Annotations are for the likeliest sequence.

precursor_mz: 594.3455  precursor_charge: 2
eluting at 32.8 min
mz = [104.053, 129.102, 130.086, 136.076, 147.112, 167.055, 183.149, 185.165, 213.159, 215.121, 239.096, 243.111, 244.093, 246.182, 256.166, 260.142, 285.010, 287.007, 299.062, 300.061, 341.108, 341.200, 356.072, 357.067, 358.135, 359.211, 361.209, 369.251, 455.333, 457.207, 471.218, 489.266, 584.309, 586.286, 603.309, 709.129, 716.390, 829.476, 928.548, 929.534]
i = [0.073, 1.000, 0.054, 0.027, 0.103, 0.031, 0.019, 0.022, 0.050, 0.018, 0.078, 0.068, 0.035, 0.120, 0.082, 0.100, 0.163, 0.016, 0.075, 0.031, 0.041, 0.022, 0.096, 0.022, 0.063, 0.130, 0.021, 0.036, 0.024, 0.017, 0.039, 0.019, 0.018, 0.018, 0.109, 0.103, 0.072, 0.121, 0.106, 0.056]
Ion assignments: 104.053 imm M, 129.102 y1-H2O, 130.086 y1-NH3, 147.112 y1, 246.182 y2, 260.142 b2, 341.200 b3-H2O, 358.135 int NQD, 359.211 b3, 361.209 y3, 457.207 int NQDV, 471.218 int LNQD, 489.266 y4, 586.286 y5-NH3, 603.309 y5, 716.390 y6, 829.476 y7, 928.548 y8
Call: MKVILNQDVK (0.99)
Mods: none | Elemental formula: C52H94N14O15S | Intensity explained: 66% | Cleavages seen: 8 of 9 | Protein: Large ribosomal subunit protein bL9 (rplI, A0A0B7GV99) | Location: 1-10 | Measured neutral mass: 1186.676 Da | Order not shown by the fragments: M1-K2

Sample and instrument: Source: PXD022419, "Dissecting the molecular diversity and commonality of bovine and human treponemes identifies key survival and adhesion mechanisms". Sample conditions: material: cell pellet. The peptides result from digestion with trypsin. Instrument for these spectra: Q Exactive.